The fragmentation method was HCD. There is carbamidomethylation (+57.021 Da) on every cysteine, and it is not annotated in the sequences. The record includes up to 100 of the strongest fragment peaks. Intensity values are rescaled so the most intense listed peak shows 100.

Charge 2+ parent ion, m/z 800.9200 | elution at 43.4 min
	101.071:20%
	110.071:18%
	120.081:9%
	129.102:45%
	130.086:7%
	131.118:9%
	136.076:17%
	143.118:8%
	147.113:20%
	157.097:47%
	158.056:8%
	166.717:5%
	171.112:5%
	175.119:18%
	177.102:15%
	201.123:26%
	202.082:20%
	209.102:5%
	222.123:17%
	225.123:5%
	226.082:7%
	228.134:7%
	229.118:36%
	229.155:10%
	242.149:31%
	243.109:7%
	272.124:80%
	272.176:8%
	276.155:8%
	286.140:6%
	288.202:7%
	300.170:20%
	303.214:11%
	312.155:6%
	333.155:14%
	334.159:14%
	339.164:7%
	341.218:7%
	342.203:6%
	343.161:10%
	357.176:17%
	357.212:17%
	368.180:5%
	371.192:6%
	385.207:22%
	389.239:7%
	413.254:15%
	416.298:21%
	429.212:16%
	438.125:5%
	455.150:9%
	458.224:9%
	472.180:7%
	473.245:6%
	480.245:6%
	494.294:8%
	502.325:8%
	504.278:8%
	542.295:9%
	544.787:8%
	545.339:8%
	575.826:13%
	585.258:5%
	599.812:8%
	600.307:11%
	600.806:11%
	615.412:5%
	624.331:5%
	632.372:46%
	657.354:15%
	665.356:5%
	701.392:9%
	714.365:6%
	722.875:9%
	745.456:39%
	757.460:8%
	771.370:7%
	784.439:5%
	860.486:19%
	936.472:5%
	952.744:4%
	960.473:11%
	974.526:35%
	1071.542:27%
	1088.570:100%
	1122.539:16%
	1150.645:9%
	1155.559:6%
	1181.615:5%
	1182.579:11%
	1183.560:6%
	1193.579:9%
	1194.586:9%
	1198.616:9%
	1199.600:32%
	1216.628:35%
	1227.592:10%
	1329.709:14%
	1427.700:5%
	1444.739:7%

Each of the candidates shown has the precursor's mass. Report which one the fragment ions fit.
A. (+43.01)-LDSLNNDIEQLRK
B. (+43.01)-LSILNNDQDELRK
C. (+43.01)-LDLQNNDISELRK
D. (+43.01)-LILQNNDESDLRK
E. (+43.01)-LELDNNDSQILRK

C, (+43.01)-LDLQNNDISELRK. Counting the matched b and y ions gives 9 for A, 8 for B, 18 for C, 6 for D and 7 for E.

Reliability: firm, 99%
What each peak is: 1088.57 (y9) | 272.12 (b2) | 157.10 (b1) | 632.37 (y5) | 129.10 (a1) | 745.46 (y6) | 229.12 (int(DL)) | 1216.63 (y10) | 974.53 (y8) | 1199.60 (y10-NH3) | 242.15 (int(LQ)) | 1071.54 (y9-NH3) | 201.12 (int(IS)) | 385.21 (b3) | 416.30 (y3) | 147.11 (y1) | 101.07 (immonium Q) | 860.49 (y7) | 357.18 (int(DLQ)) | 357.21 (a3) | 1329.71 (y11) | 303.21 (y2) | 600.81 (y10-NH3 2+ iso1) | 600.31 (y10-NH3 2+) | 343.16 (int(NDI)) | 722.88 (y12 2+) | 1198.62 (y10-H2O) | 599.81 (y10-H2O 2+) | 544.79 (y9 2+) | 545.34 (y4) | 130.09 (y1-NH3) | 1444.74 (y12) | 472.18 (int(QNND)) | 243.11 (int(QN)) | 714.37 (y12-NH3 2+) | 665.36 (y11 2+) | 1427.70 (y12-NH3)